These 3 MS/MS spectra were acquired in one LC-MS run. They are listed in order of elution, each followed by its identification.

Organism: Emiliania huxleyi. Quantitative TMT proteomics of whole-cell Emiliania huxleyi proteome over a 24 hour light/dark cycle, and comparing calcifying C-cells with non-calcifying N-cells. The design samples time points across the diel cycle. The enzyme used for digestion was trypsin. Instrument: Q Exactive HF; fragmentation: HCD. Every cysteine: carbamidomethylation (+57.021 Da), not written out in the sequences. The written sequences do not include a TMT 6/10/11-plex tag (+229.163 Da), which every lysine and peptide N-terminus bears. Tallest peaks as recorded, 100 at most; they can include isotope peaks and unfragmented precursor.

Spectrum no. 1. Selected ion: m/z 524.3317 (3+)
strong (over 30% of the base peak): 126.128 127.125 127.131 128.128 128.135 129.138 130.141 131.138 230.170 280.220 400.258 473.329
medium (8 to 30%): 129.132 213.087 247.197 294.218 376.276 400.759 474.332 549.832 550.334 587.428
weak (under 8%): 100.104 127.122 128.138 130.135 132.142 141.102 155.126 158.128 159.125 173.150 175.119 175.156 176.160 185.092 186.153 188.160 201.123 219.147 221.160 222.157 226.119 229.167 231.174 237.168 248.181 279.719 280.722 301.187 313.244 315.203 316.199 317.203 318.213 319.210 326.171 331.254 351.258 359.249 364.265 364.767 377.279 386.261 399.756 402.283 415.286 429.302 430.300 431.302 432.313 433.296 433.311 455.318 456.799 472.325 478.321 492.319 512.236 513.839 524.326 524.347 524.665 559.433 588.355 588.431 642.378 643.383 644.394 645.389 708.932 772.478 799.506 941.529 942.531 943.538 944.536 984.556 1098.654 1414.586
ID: KPDLADPK, 0.99
Modified residues: only the fixed ones
Calculated monoisotopic mass: 1569.9699 Da
Observed mass: 1569.973 Da
Fragment assignments: y1 (376.28) | y2 (473.33) | y2 2+ (237.17) | y3 (588.36) | y5 (772.48) | y7 (984.56) | b1 (587.43) | b1 2+ (294.22) | b3 (799.51) | b3 2+ (400.26) | b4 2+ (456.80) | b5 2+ (492.32) | b6 (1098.65) | b6 2+ (549.83) | y1-NH3 (359.25) | y2-H2O (455.32) | a1 (559.43) | internal-PD-CO (185.09) | internal-PD (213.09) | internal-PDL (326.17) | internal-PDLAD (512.24) | whole tag (230.17) | tag reporter (126.13) | tag reporter (127.12) | tag reporter (127.13) | tag reporter (127.13) | tag reporter (128.13) | tag reporter (128.14) | tag reporter (128.14) | tag reporter (129.13) | tag reporter (129.14) | tag reporter (130.14) | tag reporter (130.14) | tag reporter (131.14) | tag reporter 13C (132.14) | whole tag 13C (231.17) | y1 13C (377.28) | b3 2+ 13C (400.76) | y2 13C (474.33) | b6 2+ 13C (550.33) | b1 13C (588.43)

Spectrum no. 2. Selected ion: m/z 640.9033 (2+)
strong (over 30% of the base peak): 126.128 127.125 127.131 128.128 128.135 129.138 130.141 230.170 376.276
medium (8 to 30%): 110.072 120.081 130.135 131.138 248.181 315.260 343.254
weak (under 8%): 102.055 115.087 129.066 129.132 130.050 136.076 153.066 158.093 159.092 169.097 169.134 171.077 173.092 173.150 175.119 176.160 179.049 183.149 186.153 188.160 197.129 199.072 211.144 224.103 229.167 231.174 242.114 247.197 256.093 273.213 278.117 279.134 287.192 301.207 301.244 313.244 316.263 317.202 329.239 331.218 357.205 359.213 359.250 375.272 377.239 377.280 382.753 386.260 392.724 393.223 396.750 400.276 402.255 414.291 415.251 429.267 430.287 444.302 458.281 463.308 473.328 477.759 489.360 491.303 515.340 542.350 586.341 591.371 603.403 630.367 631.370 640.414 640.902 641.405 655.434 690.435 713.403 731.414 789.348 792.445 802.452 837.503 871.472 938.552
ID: ITFSNLK, 0.99
Modified residues: only the fixed ones
Calculated monoisotopic mass: 1279.7906 Da
Observed mass: 1279.792 Da
Fragment assignments: y1 (376.28) | y2 (489.36) | y3 (603.40) | y4 (690.44) | y5 (837.50) | y6 (938.55) | b1 (343.25) | b2 (444.30) | b3 (591.37) | b5 (792.45) | y1-NH3 (359.25) | a1 (315.26) | prec 2+ (640.90) | Imm-F (120.08) | whole tag (230.17) | tag reporter (126.13) | tag reporter (127.13) | tag reporter (127.13) | tag reporter (128.13) | tag reporter (128.14) | tag reporter (129.13) | tag reporter (129.14) | tag reporter (130.14) | tag reporter (130.14) | tag reporter (131.14) | whole tag 13C (231.17) | a1 13C (316.26) | y1 13C (377.28) | prec 2+ 13C (641.41)
Probably mixed in: TALDTASTAAANLDK, 3+, precursor 641.03. Ions: b2 (402.26) | y2 (491.30) | b3 (515.34) | b4 (630.37) | b5 (731.41) | b6 (802.45)

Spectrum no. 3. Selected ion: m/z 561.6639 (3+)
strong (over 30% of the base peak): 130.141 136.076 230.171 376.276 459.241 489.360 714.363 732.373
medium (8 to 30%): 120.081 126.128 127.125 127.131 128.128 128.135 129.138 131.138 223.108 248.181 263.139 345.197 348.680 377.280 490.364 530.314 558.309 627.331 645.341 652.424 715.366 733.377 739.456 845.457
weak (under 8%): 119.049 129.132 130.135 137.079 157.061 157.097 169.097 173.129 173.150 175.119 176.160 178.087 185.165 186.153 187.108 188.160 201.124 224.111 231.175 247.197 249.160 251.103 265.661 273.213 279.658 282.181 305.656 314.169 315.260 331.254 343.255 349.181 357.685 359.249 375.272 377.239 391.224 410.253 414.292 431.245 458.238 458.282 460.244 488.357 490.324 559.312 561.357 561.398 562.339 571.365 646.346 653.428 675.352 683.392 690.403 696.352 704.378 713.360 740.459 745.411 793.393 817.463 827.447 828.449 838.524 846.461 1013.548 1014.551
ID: DNVSSLVSYLK, 0.99
Modified residues: only the fixed ones
Calculated monoisotopic mass: 1681.9656 Da
Observed mass: 1681.970 Da
Fragment assignments: y1 (376.28) | y2 (489.36) | y3 (652.42) | y4 (739.46) | y5 (838.52) | b1 (345.20) | b2 (459.24) | b3 (558.31) | b4 (645.34) | b5 (732.37) | b6 (845.46) | y1-NH3 (359.25) | b4-H2O (627.33) | b5-H2O (714.36) | b6-H2O (827.45) | b8-H2O (1013.55) | a2 (431.25) | a3 (530.31) | a5 (704.38) | a6 (817.46) | internal-VS-H2O (169.10) | internal-SL-CO (173.13) | internal-VS (187.11) | internal-SL (201.12) | internal-SY-CO (223.11) | internal-SY (251.10) | Imm-Y (136.08) | whole tag (230.17) | tag reporter (126.13) | tag reporter (127.13) | tag reporter (127.13) | tag reporter (128.13) | tag reporter (128.14) | tag reporter (129.13) | tag reporter (129.14) | tag reporter (130.14) | tag reporter (130.14) | tag reporter (131.14) | Imm-Y 13C (137.08) | internal-SY-CO 13C (224.11) | whole tag 13C (231.18) | y1 13C (377.28) | b2 13C (460.24) | y2 13C (490.36) | b3 13C (559.31) | b4 13C (646.35) | y3 13C (653.43) | b5-H2O 13C (715.37) | b5 13C (733.38) | y4 13C (740.46) | b6-H2O 13C (828.45) | b6 13C (846.46) | b8-H2O 13C (1014.55)